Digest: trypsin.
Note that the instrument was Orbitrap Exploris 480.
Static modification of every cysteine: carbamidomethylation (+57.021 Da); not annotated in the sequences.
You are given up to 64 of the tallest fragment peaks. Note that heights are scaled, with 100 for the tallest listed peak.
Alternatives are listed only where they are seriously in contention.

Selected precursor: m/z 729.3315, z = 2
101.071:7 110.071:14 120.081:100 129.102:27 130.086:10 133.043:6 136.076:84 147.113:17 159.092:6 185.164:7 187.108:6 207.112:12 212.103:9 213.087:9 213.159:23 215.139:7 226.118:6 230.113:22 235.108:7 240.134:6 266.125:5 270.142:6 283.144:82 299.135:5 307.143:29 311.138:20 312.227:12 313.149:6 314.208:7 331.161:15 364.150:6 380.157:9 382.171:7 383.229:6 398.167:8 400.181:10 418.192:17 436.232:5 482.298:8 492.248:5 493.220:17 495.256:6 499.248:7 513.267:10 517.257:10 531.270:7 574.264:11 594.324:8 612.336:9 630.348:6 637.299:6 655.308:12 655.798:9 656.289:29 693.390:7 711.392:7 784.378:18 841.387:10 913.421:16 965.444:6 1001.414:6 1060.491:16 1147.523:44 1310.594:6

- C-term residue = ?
  K = lysine.

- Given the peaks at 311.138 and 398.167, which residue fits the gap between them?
  gap=87.029; residue=serine (S); residue mass=87.032

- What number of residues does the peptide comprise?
  Residues: 10.

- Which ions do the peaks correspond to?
  147.113 is y1, 307.143 is y2, 493.220 is y3, 656.289 is y4, 784.378 is y5, 913.421 is y6, 1060.491 is y7, 1147.523 is y8, 574.264 is y8(2+), 1310.594 is y9, 655.798 is y9(2+), 311.138 is b2, 398.167 is b3, 965.444 is b7, 129.102 is y1-H2O, 130.086 is y1-NH3, 380.157 is b3-H2O, 283.144 is a2, 207.112 is int(SF-CO), 235.108 is int(SF), 364.150 is int(SFE), 492.248 is int(SFEK), 120.081 is imm F, 133.043 is imm C(cam), 136.076 is imm Y, 159.092 is imm W

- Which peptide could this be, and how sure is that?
  FYSFEKYWCK (confident)